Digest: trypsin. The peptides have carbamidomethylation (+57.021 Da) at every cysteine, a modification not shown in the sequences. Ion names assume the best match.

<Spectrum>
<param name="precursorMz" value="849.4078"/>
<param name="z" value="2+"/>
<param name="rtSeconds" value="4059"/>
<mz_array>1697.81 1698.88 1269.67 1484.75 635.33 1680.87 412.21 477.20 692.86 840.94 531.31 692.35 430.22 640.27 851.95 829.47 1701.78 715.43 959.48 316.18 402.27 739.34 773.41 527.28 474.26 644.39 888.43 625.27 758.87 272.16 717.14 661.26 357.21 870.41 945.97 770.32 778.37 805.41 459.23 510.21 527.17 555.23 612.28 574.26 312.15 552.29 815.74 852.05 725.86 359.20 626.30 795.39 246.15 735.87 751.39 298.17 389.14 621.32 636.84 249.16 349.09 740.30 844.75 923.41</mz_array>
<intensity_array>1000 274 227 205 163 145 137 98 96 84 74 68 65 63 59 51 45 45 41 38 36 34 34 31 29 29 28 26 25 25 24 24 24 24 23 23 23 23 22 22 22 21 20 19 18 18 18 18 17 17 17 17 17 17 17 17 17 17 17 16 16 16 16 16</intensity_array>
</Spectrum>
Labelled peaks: y2 (246.15), a3 (312.15), y4 (474.26), b4 (477.20), b5 (640.27), b6 (739.34), y7 (773.41), y8-H2O (870.41), y8 (888.43), y9 (959.48)
Sequence: [Gln->pyro-Glu]-QDIHYVADVAEEVAR - highly likely, 90%
Intensity explained: 10%
Backbone bonds with an ion: 7 of 14
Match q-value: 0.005
Stretches of unproven order: Q1-H4, V9-E11, E12-V13, A14-R15